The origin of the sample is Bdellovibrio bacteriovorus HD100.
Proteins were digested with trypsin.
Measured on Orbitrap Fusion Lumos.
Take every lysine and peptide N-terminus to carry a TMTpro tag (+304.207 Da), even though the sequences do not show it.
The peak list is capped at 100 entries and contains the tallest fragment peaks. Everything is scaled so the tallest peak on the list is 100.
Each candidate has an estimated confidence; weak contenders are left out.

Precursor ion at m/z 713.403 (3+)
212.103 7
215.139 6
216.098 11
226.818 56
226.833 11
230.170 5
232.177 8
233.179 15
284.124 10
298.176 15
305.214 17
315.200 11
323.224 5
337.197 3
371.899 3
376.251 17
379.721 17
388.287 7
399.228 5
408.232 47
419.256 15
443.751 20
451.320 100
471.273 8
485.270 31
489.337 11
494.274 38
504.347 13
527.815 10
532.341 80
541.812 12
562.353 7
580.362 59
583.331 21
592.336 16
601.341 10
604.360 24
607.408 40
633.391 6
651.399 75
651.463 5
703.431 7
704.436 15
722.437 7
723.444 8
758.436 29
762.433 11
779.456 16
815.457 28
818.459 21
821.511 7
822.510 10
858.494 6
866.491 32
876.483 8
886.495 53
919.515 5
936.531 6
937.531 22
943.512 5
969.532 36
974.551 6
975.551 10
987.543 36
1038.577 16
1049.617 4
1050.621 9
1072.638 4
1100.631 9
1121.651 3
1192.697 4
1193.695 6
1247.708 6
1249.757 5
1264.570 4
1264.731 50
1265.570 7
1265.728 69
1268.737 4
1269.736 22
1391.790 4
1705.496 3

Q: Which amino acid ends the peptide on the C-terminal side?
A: Lysine, symbol K.

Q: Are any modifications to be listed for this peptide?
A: No, none.

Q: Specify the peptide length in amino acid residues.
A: 15 amino acid residues.

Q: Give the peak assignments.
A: 451.320 is y1+, 580.362 is y2+, 651.399 is y3+, 779.456 is y4+, 866.491 is y5+, 937.531 is y6+, 1038.577 is y7+, 419.256 is b1+, 532.341 is b2+, 758.436 is b4+, 815.457 is b5+, 886.495 is b6+, 987.543 is b7+, 1100.631 is b8+, 562.353 is y2-H2O+, 633.391 is y3-H2O+, 762.433 is y4-NH3+, 919.515 is y6-H2O+, 969.532 is b7-H2O+, 504.347 is a2+, 858.494 is a6+, 1072.638 is a8+, 215.139 is int. TL, 216.098 is int. SQ, 284.124 is int. PEG, 305.214 is whole tag

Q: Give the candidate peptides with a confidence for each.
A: NLPEGATLTASQAEK, 99%

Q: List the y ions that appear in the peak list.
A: y1, y2, y3, y4, y5, y6 and y7.

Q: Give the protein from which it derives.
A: Lipoprotein (Bd0415, Q6MQP5), residues 123 to 137.